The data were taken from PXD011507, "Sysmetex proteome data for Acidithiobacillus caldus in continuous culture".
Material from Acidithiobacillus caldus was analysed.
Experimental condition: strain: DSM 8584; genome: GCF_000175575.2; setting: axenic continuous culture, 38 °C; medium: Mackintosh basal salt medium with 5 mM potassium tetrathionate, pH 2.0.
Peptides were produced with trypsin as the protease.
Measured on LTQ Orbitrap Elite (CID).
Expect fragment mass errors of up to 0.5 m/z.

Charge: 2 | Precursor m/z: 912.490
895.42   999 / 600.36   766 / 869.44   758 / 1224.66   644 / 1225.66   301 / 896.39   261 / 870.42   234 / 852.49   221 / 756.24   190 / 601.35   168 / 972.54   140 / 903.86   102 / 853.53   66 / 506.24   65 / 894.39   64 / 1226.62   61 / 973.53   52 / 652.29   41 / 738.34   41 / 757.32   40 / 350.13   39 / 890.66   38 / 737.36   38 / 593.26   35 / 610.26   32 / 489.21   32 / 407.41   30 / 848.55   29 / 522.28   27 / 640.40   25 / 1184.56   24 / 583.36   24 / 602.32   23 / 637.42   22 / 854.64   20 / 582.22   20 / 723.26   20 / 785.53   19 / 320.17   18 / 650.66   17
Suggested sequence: LAEGLRPDGSLDPAVASR (90%)
Modifications: none
Share of listed intensity explained: 46%
Taxon: Acidithiobacillus caldus
Neutral mass: 1822.965 Da
Order taken from the database: L1-E3, G4-R6, G9-D12, P13-R18
Ion assignments: 600.36: y6; 1224.66: b12; 1225.66: b12 isotope; 852.49: b8; 756.24: y15²⁺; 601.35: y6 isotope; 972.54: y10; 853.53: b8 isotope; 973.53: y10 isotope; 737.36: b7; 640.40: b6; 1184.56: y12; 583.36: y6-NH3